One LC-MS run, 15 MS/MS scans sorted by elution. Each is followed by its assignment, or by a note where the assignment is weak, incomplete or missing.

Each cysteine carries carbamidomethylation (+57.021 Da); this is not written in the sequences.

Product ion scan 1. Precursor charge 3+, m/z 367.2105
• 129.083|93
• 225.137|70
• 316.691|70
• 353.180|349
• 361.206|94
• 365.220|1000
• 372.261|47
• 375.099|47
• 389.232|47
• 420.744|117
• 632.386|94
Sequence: EIQPPYKPK
Probability correct: 90%
Mods: none; Monoisotopic mass: 1098.6073 Da; Error: +2.1 ppm; Bonds covered: 3 of 8; Organism: Mus musculus; Observed mass: 1098.610 Da
Explained peaks:
y6++: 365.220
b3-H2O: 353.180
precursor-H2O+++: 361.206
y5: 632.386
y5++: 316.691
y3: 372.261

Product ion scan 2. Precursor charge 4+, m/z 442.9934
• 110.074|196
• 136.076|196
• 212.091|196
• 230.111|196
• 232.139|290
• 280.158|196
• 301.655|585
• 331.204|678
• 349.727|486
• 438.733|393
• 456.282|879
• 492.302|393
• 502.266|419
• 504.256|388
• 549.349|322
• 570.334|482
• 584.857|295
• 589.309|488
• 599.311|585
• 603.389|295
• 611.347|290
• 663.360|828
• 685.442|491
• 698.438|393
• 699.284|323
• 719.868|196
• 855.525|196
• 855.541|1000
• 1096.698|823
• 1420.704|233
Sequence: YEHSISVRPQQLVGR
Probability correct: 90%
Mods: none; Monoisotopic mass: 1767.9380 Da; Error: +3.7 ppm; Bonds covered: 4 of 14; Observed mass: 1767.944 Da
Explained peaks:
y3: 331.204
b10++: 599.311
y10++: 570.334
precursor-NH3++++: 438.733
y2: 232.139
Y immonium: 136.076
b12++: 719.868

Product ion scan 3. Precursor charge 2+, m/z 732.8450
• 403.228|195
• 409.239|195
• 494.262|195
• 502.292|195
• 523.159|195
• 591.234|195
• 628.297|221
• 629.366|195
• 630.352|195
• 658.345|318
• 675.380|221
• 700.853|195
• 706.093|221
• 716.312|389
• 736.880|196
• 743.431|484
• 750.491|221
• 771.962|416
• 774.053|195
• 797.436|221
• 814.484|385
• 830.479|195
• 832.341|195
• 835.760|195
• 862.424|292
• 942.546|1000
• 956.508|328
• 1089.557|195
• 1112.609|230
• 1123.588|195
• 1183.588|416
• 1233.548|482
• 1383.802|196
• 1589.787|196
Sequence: DMEM[Oxidation]QANLLLDR
Probability correct: 85%
Mods: oxidation on M4; Monoisotopic mass: 1463.6749 Da; Error: +0.4 ppm; Bonds covered: 5 of 11; Organism: Mus musculus; Observed mass: 1463.675 Da
Explained peaks:
y8: 942.546
y6: 743.431
y7: 814.484
y7-NH3: 797.436
y3: 403.228
b4: 523.159
y9: 1089.557

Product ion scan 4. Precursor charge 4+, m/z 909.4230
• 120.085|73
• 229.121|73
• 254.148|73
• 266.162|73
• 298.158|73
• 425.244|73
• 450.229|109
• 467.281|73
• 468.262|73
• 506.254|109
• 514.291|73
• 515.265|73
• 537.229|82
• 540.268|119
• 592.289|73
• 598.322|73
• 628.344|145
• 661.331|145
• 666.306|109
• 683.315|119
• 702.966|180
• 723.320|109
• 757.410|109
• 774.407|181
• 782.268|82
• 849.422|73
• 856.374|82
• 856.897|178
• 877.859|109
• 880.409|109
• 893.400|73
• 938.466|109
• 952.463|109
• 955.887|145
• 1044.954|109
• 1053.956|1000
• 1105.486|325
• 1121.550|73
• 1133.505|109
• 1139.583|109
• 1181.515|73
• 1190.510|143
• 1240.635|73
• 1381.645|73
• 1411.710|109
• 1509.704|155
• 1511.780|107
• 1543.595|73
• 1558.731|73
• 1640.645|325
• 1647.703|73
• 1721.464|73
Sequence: FAVTNQIGPVEVDSAPVGVNPCYDGSHTCDTTAR
Probability correct: 90%
Mods: only the fixed ones; Monoisotopic mass: 3633.6464 Da; Error: +4.5 ppm; Bonds covered: 10 of 33; Observed mass: 3633.663 Da
Explained peaks:
y19++: 1053.956
y10: 1105.486
y14: 1640.645
b7: 774.407
y19+++: 702.966
b6: 661.331
y17++: 955.887
y22++: 1190.510
int PVEVD: 540.268
y19-H2O++: 1044.954
y6: 723.320
y15++: 877.859
b11-NH3: 1139.583
int VE: 229.121
int GPV: 254.148
int PVEV: 425.244
b5-H2O: 515.265
y22-H2O++: 1181.515
y13: 1543.595

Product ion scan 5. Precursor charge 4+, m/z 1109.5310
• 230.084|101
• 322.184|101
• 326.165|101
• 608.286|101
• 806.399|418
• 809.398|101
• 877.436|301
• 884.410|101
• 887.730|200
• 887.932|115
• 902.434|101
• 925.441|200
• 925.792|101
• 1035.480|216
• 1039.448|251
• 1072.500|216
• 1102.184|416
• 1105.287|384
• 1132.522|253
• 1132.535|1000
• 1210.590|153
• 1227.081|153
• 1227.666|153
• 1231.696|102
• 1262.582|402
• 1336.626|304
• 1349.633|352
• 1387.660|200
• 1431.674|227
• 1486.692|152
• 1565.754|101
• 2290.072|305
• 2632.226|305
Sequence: VTEACTYRPSALHSTENCLVYAHLPLDGFPSAAGTEALCR
Probability correct: 90%
Mods: only the fixed ones; Monoisotopic mass: 4434.0831 Da; Error: +2.7 ppm; Bonds covered: 15 of 39; Organism: Mus musculus; Observed mass: 4434.095 Da
Explained peaks:
y11: 1132.535
b22++: 1262.582
precursor-NH3++++: 1105.287
b12: 1349.633
y24: 2632.226
b20: 2290.072
y13: 1336.626
y8: 877.436
b18++: 1039.448
y26++: 1431.674
y10: 1035.480
b23+++: 887.730
b24+++: 925.441
b24++: 1387.660
b33+++: 1210.590
b21++: 1227.081
b13: 1486.692
y17++: 887.932
int ALH: 322.184
b16++: 902.434

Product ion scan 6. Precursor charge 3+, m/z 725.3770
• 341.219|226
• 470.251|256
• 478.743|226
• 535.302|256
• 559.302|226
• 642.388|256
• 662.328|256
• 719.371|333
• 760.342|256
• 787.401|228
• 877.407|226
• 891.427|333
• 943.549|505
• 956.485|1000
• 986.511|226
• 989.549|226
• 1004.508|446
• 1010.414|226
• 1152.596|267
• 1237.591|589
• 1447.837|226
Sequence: APAPPEADAALLTPVNEDLGGR
Probability correct: 60%
Observed mass: 2173.109 Da
Explained peaks:
y9: 956.485
b11: 1004.508
precursor-H2O+++: 719.371
b10: 891.427
y11-H2O: 1152.596
y9++: 478.743
b11-H2O: 986.511

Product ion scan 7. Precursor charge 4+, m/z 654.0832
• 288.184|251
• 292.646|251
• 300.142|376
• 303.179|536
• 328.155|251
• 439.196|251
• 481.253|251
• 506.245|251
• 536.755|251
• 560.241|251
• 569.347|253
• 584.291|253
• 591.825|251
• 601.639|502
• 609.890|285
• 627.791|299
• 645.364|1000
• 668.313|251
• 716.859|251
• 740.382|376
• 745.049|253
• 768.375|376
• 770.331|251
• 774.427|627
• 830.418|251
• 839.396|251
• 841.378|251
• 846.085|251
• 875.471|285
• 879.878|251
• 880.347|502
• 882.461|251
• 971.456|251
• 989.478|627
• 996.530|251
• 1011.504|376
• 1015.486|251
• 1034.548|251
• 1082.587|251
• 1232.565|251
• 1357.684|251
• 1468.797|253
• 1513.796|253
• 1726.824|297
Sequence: AQGAAQGAIWGAVVDTQNTEQTLQR
Probability correct: 90%
Mods: none; Monoisotopic mass: 2612.2943 Da; Error: +3.6 ppm; Bonds covered: 7 of 24; Organism: Mus musculus; Observed mass: 2612.304 Da
Explained peaks:
y5: 645.364
y2: 303.179
b11: 1011.504
y7: 875.471
b4: 328.155
y12++: 716.859
y15++: 830.418

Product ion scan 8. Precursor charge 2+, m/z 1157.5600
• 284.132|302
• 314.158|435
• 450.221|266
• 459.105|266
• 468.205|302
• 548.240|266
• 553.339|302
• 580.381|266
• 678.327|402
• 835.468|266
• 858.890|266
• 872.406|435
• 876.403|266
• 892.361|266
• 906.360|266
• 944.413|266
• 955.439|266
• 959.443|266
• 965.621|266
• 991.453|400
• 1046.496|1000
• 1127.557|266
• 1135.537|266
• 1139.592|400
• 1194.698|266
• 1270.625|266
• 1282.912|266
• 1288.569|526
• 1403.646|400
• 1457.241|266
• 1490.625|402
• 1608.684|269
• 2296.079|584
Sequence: ISILGNPESDLESSCSTYTLK
Probability correct: 90%
Mods: only the fixed ones; Monoisotopic mass: 2313.1046 Da; Error: +0.4 ppm; Bonds covered: 7 of 20; Organism: Mus musculus; Observed mass: 2313.105 Da
Explained peaks:
y9: 1046.496
y7: 872.406
b11: 1139.592
y12: 1403.646
y15++: 858.890
y17++: 944.413
y8: 959.443

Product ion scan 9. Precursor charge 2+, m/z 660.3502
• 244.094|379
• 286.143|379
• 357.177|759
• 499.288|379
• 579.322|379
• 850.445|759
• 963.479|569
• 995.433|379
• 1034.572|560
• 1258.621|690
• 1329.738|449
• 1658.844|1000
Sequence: DGIALGVDQYLR
Probability correct: 90%
Mods: none; Monoisotopic mass: 1318.6881 Da; Error: -1.7 ppm; Bonds covered: 4 of 11; Organism: Mus musculus; Observed mass: 1318.686 Da
Explained peaks:
b4: 357.177
y7: 850.445
y9: 1034.572
int DQ: 244.094
b3: 286.143
y4: 579.322

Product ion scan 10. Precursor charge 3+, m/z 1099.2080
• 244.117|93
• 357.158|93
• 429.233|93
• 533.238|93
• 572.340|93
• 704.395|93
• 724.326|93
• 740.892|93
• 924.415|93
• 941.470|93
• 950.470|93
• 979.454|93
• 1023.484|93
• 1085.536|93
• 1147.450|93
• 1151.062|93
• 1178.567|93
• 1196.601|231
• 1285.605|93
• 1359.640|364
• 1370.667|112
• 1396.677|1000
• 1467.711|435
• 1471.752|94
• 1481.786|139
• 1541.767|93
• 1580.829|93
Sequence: ATPSAGHLSSSSIYPVCLAPYLVVTTCSDNK
Probability correct: 60%
Observed mass: 3294.602 Da
Explained peaks:
y12: 1396.677
y13: 1467.711
b14: 1359.640
b13: 1196.601
y8: 924.415
y14: 1580.829
int PVC: 357.158
b19-H2O++: 941.470
b19++: 950.470
y9: 1023.484
b13-H2O: 1178.567

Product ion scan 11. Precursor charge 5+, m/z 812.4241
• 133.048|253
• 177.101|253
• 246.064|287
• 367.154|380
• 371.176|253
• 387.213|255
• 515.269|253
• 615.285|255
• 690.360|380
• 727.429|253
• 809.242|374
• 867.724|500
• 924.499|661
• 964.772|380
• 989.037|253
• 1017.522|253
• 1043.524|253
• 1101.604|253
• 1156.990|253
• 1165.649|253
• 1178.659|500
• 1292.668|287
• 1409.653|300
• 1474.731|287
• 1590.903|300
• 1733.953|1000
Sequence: GFCQVVISSNLRDGVSHLIQSGGLGGLQHNTVLVGWPR
Probability correct: 60%
Observed mass: 4057.084 Da
Explained peaks:
y33++: 1733.953
y18++: 924.499
y10: 1178.659
a2: 177.101
y4: 515.269
y6: 727.429
y21++: 1101.604

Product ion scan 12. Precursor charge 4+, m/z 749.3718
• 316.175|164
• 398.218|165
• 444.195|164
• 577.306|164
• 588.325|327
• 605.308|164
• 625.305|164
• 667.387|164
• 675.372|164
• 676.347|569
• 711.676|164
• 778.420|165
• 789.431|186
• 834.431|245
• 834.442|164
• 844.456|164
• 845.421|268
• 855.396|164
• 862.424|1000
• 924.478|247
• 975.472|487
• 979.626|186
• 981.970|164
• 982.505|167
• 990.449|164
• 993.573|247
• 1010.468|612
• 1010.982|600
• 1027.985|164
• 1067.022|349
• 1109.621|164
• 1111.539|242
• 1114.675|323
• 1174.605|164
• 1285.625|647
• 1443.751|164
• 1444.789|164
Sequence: AYRDVAWLGDCDQGCLALADLLGWKK
Probability correct: 90%
Mods: only the fixed ones; Monoisotopic mass: 2993.4528 Da; Error: +1.8 ppm; Bonds covered: 9 of 25; Organism: Mus musculus; Observed mass: 2993.458 Da
Explained peaks:
b7: 862.424
y18++: 1010.468
b6: 676.347
y19++: 1067.022
y10: 1114.675
y16++: 924.478
a7: 834.431
y14-NH3++: 778.420
b5: 605.308
y19+++: 711.676
y15++: 844.456
y17++: 981.970
y13: 1444.789

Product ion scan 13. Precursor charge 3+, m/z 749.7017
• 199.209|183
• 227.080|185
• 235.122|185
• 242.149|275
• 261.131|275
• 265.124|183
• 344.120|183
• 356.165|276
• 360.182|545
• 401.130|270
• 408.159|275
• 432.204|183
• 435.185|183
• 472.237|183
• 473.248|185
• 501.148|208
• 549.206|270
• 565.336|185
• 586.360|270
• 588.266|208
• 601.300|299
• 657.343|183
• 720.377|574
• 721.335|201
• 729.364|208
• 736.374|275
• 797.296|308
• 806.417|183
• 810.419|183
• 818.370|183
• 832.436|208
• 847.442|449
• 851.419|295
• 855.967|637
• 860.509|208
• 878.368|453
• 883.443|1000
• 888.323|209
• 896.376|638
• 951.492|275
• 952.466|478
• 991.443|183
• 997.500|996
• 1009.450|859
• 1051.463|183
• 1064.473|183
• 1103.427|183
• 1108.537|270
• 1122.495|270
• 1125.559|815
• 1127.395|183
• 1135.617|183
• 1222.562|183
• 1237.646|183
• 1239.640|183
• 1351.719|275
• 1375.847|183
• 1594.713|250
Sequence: EYDEPYVLLQNPESLFYK
Probability correct: 90%
Mods: none; Monoisotopic mass: 2246.0783 Da; Error: +2.2 ppm; Bonds covered: 7 of 17; Organism: Mus musculus; Observed mass: 2246.083 Da
Explained peaks:
y7: 883.443
y8: 997.500
b8: 1009.450
y9: 1125.559
b7: 896.376
y14++: 855.967
b7-H2O: 878.368
y14-NH3++: 847.442
b6: 797.296
y11: 1351.719
int PYVLL: 586.360
y9-NH3: 1108.537
b8-H2O: 991.443

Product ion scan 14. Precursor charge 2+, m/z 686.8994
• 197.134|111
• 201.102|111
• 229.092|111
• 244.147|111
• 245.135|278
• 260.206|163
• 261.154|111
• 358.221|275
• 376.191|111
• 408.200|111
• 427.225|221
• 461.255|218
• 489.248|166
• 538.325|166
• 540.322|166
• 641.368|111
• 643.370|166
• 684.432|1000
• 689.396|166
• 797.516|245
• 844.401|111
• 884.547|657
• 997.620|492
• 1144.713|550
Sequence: MPFISIPVLDIK
Probability correct: 90%
Mods: none; Monoisotopic mass: 1371.7836 Da; Error: +0.5 ppm; Bonds covered: 5 of 11; Organism: Mus musculus; Observed mass: 1371.784 Da
Explained peaks:
y6: 684.432
y8: 884.547
y10: 1144.713
y9: 997.620
y7: 797.516
b4: 489.248
int PVLDI: 538.325
a2: 201.102

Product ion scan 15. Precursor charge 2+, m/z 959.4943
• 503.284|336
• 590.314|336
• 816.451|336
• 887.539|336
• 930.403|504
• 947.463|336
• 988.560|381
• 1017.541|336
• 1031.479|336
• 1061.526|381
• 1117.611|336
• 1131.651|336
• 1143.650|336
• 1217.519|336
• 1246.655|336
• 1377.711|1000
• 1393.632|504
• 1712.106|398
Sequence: DIQALMEETAILSIENK
Probability correct: 90%
Mods: none; Monoisotopic mass: 1916.9765 Da; Error: -1.3 ppm; Bonds covered: 7 of 16; Organism: Mus musculus; Observed mass: 1916.974 Da
Explained peaks:
y12: 1377.711
y9: 988.560
y4: 503.284
y5: 590.314
b9: 1031.479
y10: 1117.611
y11: 1246.655

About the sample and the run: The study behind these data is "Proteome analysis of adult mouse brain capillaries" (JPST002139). The sample comes from Mus musculus. The study sets up a method to isolate brain capillaries from a single mouse brain for proteomic analysis of the blood-brain barrier. This deposit holds the adult mouse data: brain capillary fractions and whole brain lysates, later compared with neonatal capillary fractions. Sample details: time: adult. Protease used: trypsin. Acquired on TripleTOF 5600.